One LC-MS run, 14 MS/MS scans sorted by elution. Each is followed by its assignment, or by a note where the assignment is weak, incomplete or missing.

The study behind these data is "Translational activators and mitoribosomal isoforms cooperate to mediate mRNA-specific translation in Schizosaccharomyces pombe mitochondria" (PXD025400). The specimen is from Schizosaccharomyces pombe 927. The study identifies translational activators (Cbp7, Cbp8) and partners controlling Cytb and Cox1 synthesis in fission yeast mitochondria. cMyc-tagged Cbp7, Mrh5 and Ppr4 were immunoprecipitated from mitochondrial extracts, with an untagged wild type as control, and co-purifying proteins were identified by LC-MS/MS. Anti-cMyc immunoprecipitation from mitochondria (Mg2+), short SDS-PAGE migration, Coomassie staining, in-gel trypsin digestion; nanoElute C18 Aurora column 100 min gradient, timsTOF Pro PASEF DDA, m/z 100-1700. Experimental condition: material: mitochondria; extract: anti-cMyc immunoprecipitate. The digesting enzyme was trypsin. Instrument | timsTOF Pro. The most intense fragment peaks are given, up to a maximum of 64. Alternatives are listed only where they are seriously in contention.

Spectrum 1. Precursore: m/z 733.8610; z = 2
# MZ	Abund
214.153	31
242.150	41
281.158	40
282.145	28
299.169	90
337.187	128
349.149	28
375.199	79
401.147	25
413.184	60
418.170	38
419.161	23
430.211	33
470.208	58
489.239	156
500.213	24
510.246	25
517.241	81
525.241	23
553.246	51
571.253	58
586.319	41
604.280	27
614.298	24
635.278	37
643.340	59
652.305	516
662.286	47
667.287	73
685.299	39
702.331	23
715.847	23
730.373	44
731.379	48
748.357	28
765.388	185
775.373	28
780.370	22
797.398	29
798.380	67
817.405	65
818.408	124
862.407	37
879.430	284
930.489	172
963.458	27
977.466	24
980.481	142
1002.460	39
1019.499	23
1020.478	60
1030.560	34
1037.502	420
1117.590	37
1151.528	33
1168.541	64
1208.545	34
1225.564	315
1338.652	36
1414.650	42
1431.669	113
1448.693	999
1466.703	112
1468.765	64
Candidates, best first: {"QLGMGTNIYNAER": 0.99}
Peak assignments: 214.153 (a2); 242.150 (b2); 281.158 (b3-H2O); 282.145 (b3-NH3); 299.169 (b3); 375.199 (y3); 413.184 (b4-NH3); 430.211 (b4); 470.208 (b5-NH3); 489.239 (y4); 510.246 (y9-H2O++); 571.253 (b6-NH3); 604.280 (y11-H2O++); 635.278 (y5-NH3); 652.305 (y5); 685.299 (b7-NH3); 748.357 (y6-NH3); 765.388 (y6); 797.398 (b8-H2O); 798.380 (b8-NH3); 862.407 (y7-NH3); 879.430 (y7); 963.458 (y8-NH3); 980.481 (y8); 1019.499 (y9-H2O); 1020.478 (y9-NH3); 1037.502 (y9); 1168.541 (y10); 1208.545 (y11-NH3); 1225.564 (y11); 1338.652 (y12); 1466.703 (precursor)
Looks chimeric with: SNFSVISSGPDVQK [z=2] - 349.149 (b3); 586.319 (y5); 643.340 (y6); 730.373 (y7); 817.405 (y8); 930.489 (y9)

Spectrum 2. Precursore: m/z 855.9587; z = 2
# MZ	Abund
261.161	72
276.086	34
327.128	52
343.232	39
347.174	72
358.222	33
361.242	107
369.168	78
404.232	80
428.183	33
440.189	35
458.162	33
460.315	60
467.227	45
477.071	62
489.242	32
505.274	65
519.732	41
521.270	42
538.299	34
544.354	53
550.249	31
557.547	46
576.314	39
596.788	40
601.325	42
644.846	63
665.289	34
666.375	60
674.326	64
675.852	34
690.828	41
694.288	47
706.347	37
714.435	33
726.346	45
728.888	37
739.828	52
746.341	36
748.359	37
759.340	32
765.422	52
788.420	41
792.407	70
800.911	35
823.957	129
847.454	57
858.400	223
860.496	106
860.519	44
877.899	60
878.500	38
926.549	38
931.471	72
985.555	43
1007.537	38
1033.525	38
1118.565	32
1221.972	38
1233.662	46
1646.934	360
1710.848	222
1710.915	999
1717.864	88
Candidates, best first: {"KQFTAQEISAM[Oxidation]VLTK": 0.99}
Peak assignments: 343.232 (y3-H2O); 361.242 (y3); 404.232 (b3); 460.315 (y4); 505.274 (b4); 576.314 (b5); 675.852 (b12++); 765.422 (y7); 823.957 (precursor-CH4SO++); 847.454 (precursor-NH3++); 860.496 (y8-H2O); 878.500 (y8); 1007.537 (y9); 1033.525 (b9); 1118.565 (y10-NH3); 1710.915 (precursor)

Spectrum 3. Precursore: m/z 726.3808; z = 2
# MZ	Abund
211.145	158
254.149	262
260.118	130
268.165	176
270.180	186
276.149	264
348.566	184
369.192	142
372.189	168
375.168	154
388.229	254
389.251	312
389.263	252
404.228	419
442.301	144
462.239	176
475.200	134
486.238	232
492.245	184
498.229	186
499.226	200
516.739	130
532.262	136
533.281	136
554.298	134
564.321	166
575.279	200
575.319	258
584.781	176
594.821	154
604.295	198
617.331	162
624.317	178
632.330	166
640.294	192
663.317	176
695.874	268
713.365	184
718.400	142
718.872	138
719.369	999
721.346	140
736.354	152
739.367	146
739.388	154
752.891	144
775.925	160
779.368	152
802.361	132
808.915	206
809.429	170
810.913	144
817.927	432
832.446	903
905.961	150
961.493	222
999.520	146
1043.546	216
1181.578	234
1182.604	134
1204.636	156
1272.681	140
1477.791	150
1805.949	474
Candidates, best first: {"ASLYNAISVEQTR": 0.90}
Peak assignments: 254.149 (b3-H2O); 404.228 (y3); 632.330 (y5); 719.369 (y6); 832.446 (y7); 999.520 (y9-H2O)

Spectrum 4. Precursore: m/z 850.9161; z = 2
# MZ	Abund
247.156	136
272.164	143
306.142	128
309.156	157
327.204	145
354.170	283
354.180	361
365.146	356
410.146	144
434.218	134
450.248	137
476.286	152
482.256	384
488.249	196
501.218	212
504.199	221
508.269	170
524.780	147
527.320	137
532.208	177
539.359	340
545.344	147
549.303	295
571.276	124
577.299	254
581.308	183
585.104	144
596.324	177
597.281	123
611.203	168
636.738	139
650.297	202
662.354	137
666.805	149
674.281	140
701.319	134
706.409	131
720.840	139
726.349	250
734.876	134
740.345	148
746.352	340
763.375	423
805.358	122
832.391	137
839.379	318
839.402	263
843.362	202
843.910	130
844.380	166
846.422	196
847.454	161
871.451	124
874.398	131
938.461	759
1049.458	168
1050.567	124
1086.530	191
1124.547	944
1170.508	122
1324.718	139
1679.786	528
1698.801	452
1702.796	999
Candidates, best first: {"VLNSYWVNQDATYK": 0.90}
Peak assignments: 327.204 (b3); 365.146 (int NSY); 482.256 (y4); 549.303 (a5); 577.299 (b5); 597.281 (y5); 746.352 (b6-NH3); 763.375 (b6); 839.379 (y7); 938.461 (y8); 1086.530 (b9-H2O); 1124.547 (y9)

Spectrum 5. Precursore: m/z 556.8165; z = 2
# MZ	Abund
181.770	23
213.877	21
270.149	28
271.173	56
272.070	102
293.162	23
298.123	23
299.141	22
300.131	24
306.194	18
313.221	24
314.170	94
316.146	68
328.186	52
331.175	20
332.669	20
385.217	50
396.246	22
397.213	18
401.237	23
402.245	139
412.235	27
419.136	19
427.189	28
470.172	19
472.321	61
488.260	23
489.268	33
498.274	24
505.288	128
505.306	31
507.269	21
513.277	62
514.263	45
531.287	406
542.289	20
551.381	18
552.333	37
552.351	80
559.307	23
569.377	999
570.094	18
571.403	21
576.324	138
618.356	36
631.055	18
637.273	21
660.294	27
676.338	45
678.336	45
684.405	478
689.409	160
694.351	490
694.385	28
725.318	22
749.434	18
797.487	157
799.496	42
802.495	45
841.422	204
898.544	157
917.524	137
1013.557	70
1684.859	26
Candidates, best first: {"VDTLDPALLR": 0.99}
Peak assignments: 271.173 (y2-NH3); 316.146 (b3); 472.321 (y4); 498.274 (y9-H2O++); 552.351 (y5-NH3); 569.377 (y5); 684.405 (y6); 694.351 (b7-H2O); 797.487 (y7); 898.544 (y8); 1013.557 (y9)

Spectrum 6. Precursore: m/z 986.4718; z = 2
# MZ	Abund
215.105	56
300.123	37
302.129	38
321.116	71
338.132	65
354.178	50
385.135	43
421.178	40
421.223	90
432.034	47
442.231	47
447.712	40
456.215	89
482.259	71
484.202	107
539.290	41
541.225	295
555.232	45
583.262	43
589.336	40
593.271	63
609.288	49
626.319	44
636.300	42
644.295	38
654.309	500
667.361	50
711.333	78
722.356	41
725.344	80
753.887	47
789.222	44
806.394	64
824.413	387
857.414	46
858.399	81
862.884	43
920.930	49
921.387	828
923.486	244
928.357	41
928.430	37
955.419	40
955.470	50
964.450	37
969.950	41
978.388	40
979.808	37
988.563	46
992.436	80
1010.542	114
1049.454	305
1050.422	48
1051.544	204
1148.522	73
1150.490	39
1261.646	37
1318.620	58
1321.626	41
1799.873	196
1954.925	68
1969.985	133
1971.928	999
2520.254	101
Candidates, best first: {"GDPDVGIGLVGAPAC[Carbamidomethyl]GDVM[Oxidation]R": 0.99}
Peak assignments: 385.135 (b4); 421.223 (y3); 482.259 (int PDVGI); 484.202 (b5); 541.225 (b6); 593.271 (y5); 626.319 (a7); 636.300 (b7-H2O); 654.309 (b7); 711.333 (b8); 806.394 (b9-H2O); 824.413 (b9); 921.387 (y8); 923.486 (b10); 928.430 (y9-CH4SO); 992.436 (y9); 1049.454 (y10); 1051.544 (b12); 1148.522 (y11); 1318.620 (y13); 1799.873 (y18); 1971.928 (precursor)

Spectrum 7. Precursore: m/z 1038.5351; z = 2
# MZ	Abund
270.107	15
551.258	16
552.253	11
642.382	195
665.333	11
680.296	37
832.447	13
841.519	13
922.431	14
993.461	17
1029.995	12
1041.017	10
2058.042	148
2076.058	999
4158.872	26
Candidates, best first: {"EGQVHELEANEVVPGDILK": 0.90}
Peak assignments: 551.258 (b5); 642.382 (y6); 680.296 (b6); 922.431 (b8); 993.461 (b9); 2076.058 (precursor)

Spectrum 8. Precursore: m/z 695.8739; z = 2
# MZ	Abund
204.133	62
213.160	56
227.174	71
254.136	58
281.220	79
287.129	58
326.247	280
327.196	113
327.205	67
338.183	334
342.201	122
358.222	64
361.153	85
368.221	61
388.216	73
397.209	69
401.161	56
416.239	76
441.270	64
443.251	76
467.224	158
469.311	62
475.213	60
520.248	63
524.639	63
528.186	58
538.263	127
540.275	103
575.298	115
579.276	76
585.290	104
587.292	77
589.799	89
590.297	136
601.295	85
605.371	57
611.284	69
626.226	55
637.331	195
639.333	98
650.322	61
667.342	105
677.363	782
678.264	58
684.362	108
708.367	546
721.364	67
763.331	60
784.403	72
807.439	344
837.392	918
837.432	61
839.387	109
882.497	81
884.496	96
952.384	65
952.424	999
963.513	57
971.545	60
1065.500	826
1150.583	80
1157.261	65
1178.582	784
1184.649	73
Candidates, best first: {"IVLLDC[Carbamidomethyl]PLEYR": 0.99}
Peak assignments: 213.160 (b2); 227.174 (int LL); 326.247 (b3); 338.183 (y2); 342.201 (int LLD); 441.270 (int VLLD); 467.224 (y3); 589.799 (y9++); 639.333 (y10++); 677.363 (y5); 837.392 (y6); 952.424 (y7); 1065.500 (y8); 1178.582 (y9)

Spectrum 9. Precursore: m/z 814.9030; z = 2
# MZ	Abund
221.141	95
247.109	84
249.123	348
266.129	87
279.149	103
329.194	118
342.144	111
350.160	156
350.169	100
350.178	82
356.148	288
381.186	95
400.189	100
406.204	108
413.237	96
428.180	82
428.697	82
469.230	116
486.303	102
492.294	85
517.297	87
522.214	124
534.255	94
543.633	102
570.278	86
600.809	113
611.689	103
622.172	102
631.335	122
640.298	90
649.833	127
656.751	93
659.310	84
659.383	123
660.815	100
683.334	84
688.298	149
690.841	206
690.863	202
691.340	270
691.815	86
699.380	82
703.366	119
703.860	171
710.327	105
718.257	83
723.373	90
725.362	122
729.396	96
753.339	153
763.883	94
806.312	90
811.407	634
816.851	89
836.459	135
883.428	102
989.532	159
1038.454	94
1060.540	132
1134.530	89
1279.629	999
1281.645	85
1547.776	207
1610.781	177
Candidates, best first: {"TFTPEEISSM[Oxidation]VLMK": 0.30, "TFTPEEISSMVLM[Oxidation]K": 0.25, "none of these": 0.45}
Same sequence; the site is what is uncertain.
Peak assignments, taking the likeliest candidate: 249.123 (b2); 350.169 (b3); 406.204 (y7++); 469.230 (int PEEI); 690.841 (y12++); 691.340 (y12++ iso1); 811.407 (y7); 989.532 (y9-CH4SO); 1279.629 (y11)

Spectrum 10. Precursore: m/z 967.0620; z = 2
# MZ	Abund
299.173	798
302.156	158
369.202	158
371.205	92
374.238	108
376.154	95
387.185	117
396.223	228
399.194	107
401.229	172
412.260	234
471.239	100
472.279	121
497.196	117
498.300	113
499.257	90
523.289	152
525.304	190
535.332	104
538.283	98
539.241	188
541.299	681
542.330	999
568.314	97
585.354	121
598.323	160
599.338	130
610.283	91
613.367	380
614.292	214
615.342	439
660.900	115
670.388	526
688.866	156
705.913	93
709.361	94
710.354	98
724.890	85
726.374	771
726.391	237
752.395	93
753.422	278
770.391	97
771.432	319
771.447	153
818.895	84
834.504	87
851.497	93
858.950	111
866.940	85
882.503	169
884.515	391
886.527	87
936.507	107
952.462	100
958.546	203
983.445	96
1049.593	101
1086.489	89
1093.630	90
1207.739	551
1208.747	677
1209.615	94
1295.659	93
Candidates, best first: {"AVQIEGQPIILTGAPALNK": 0.99}
Peak assignments: 299.173 (b3); 374.238 (y3); 396.223 (int GQPI); 412.260 (b4); 523.289 (b5-H2O); 525.304 (y5-NH3); 541.299 (b5); 542.330 (y5); 598.323 (b6); 613.367 (y6); 670.388 (y7); 709.361 (b7-NH3); 726.374 (b7); 753.422 (y8-H2O); 771.432 (y8); 884.515 (y9); 936.507 (b9); 958.546 (precursor-NH3++); 1049.593 (b10); 1207.739 (y12); 1208.747 (y12 iso1)

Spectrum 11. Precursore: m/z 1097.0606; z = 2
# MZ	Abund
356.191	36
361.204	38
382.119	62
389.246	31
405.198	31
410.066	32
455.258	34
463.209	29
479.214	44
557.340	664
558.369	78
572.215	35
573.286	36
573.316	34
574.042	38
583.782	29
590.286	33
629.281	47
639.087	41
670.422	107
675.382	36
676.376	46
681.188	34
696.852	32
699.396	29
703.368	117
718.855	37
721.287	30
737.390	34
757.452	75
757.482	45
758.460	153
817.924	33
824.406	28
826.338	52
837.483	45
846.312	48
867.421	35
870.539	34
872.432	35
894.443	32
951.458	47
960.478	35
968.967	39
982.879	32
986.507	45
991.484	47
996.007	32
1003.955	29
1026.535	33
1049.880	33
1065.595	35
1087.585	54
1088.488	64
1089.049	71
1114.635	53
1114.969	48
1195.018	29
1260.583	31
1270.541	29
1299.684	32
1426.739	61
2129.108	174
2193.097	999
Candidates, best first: {"IVTM[Oxidation]EITM[Oxidation]ENELSLPALTR": 0.90}
Peak assignments: 389.246 (y3); 557.340 (y5); 590.286 (b5); 670.422 (y6); 703.368 (b6); 757.452 (y7); 870.539 (y8); 951.458 (b8); 2193.097 (precursor)

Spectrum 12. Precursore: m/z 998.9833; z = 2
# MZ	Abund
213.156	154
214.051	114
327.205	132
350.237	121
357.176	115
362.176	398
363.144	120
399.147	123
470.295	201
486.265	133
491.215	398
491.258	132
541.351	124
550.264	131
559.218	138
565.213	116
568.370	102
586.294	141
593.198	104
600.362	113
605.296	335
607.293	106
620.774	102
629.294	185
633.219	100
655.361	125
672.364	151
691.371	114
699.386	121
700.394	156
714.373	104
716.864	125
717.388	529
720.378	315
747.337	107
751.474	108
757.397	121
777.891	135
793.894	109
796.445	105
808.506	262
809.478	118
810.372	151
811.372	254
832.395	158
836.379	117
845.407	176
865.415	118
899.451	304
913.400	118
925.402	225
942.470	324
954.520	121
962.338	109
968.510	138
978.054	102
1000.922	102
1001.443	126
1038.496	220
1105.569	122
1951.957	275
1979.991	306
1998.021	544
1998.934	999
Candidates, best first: {"TM[Oxidation]LELLNQLDGFDTSQR": 0.90}
Peak assignments: 357.176 (int QLD); 362.176 (b3); 491.215 (b4); 491.258 (y4); 586.294 (b5-H2O); 699.386 (b6-H2O); 717.388 (b6); 810.372 (y7); 925.402 (y8); 942.470 (b8-NH3); 1038.496 (y9)

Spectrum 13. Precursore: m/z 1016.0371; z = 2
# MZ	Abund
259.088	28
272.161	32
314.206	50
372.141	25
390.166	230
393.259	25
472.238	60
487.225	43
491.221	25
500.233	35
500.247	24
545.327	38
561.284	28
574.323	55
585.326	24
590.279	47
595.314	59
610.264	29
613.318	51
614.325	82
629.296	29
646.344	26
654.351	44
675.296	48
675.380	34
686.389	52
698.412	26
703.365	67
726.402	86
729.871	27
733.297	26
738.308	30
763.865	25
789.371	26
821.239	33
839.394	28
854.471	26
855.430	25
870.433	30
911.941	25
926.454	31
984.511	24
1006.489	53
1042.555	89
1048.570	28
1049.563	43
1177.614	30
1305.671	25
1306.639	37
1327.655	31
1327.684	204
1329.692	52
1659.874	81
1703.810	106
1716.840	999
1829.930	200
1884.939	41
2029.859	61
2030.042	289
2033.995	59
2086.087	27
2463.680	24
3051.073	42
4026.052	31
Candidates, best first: {"EEIQLLQEPGSYVGEVIK": 0.90}
Peak assignments: 259.088 (b2); 472.238 (a4); 500.233 (b4); 545.327 (y5); 585.326 (a5); 595.314 (b5-H2O); 613.318 (b5); 698.412 (a6); 726.402 (b6); 854.471 (b7); 1048.570 (y10); 1177.614 (y11); 1305.671 (y12); 1659.874 (y15); 1884.939 (b17)

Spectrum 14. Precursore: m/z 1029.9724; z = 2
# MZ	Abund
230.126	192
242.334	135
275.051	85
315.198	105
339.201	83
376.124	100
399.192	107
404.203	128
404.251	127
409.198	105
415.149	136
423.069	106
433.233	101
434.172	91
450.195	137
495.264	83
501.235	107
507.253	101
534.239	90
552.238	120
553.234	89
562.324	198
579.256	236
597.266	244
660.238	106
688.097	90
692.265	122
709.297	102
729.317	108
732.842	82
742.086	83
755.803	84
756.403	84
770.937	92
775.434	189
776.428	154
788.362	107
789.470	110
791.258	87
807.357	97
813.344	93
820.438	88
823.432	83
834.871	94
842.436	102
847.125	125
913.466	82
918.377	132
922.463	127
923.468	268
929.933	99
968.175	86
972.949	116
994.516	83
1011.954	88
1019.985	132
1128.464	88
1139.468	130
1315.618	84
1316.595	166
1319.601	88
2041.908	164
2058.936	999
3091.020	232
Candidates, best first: {"NSTFFFDFMM[Oxidation]GGVSAAVSK": 0.85, "none of these": 0.15}
Peak assignments: 315.198 (y3-H2O); 404.251 (y4); 450.195 (b4); 562.324 (y6); 579.256 (b5-H2O); 597.266 (b5); 775.434 (y9); 922.463 (y10); 972.949 (y18++); 1315.618 (y13); 2058.936 (precursor)